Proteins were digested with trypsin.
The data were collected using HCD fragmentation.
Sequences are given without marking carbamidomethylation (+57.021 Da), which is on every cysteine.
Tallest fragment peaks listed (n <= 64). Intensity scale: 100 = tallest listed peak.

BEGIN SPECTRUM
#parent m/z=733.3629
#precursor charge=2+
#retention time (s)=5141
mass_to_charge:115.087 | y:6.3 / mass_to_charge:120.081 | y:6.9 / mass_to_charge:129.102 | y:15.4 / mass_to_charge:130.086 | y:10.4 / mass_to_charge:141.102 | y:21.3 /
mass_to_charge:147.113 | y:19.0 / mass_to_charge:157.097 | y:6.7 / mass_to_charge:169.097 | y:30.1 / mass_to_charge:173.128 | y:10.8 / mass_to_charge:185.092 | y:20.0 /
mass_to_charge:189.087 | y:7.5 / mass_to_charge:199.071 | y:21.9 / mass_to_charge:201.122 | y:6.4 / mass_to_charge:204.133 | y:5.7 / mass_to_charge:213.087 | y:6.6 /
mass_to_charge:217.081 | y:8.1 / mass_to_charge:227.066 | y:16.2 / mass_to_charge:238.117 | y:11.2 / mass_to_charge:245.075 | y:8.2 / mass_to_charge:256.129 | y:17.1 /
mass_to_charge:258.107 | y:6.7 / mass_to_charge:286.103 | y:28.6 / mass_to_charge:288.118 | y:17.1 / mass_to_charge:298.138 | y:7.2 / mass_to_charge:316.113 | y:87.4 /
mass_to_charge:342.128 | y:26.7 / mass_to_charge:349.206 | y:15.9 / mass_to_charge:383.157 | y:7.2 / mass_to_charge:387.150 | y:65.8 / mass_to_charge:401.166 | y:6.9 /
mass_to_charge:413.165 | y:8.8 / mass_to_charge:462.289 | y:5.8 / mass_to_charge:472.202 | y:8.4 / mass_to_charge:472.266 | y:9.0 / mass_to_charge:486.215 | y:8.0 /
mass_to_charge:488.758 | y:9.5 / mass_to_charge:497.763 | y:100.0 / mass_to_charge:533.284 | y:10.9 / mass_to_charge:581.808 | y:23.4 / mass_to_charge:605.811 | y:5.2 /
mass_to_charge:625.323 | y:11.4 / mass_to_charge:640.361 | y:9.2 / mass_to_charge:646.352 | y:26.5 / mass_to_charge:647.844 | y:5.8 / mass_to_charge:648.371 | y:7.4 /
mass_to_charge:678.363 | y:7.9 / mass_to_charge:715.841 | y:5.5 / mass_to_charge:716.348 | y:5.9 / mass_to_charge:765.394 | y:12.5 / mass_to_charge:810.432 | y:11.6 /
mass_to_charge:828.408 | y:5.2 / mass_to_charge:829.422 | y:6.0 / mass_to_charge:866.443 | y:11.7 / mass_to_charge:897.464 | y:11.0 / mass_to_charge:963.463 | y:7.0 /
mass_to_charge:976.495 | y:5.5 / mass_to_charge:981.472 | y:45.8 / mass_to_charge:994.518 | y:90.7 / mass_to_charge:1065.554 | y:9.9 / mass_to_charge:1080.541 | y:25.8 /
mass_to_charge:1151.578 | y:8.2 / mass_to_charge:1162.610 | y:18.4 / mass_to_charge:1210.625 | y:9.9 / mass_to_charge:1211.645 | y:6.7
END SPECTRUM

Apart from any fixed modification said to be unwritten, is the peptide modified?
No modifications to list.

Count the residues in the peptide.
The peptide has 15 residues.

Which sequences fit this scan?
DTSPAPSGTTSAFVK, probability 0.99

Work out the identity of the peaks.
120.081 F immonium, 129.102 y1-H2O, 130.086 y1-NH3, 147.113 y1, 189.087 a2, 199.071 b2-H2O, 217.081 b2, 238.117 internal SPA-H2O, 256.129 internal SPA, 286.103 b3-H2O, 383.157 b4-H2O, 401.166 b4, 472.202 b5, 488.758 y10-H2O^2, 497.763 y10^2, 533.284 y11^2, 581.808 y12^2, 625.323 y13^2, 810.432 y8, 897.464 y9, 994.518 y10, 1065.554 y11, 1162.610 y12

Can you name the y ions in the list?
y1, y8, y9, y10, y11, y12 and y13.

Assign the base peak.
It is y10^2 at m/z 497.763: the last 10 residues (PSGTTSAFVK), charge 2+.

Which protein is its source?
Mucin-12 (MUC12, Q9UKN1), residues 429 to 443.